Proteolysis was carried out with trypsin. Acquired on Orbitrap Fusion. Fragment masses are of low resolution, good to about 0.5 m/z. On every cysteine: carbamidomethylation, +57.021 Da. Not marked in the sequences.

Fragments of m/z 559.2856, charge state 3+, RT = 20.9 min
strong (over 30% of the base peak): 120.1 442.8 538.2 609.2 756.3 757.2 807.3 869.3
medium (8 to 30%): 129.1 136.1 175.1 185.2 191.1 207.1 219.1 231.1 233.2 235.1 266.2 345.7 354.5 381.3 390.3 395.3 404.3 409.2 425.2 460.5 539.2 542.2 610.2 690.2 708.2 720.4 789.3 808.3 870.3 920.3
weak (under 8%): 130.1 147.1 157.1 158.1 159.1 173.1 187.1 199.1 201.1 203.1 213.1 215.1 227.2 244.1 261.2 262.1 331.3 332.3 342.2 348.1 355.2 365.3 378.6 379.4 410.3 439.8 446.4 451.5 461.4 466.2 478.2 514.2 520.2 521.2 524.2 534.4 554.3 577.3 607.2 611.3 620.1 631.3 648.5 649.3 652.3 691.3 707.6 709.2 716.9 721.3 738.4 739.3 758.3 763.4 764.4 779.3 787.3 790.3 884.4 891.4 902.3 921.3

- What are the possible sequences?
  KHPDETVIFAEFSR
Certainty: firm, 99%

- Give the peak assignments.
  immonium F 120.1
y1 175.1
y2-H2O 244.1
b2 266.2
b6^2+ 354.5
b7-H2O^2+ 395.3
b7^2+ 404.3
y3 409.2
y3 isotope 410.3
b4 478.2
y4-H2O 520.2
y4 538.2
y4 isotope 539.2
b5 607.2
y5 609.2
y5 isotope 610.2
b6-H2O 690.2
b6 708.2
b6 isotope 709.2
y6-NH3 739.3
y6 756.3
y6 isotope 757.2
b7-H2O 789.3
b7 807.3
b7 isotope 808.3
y7 869.3
y7 isotope 870.3
b8 920.3
b8 isotope 921.3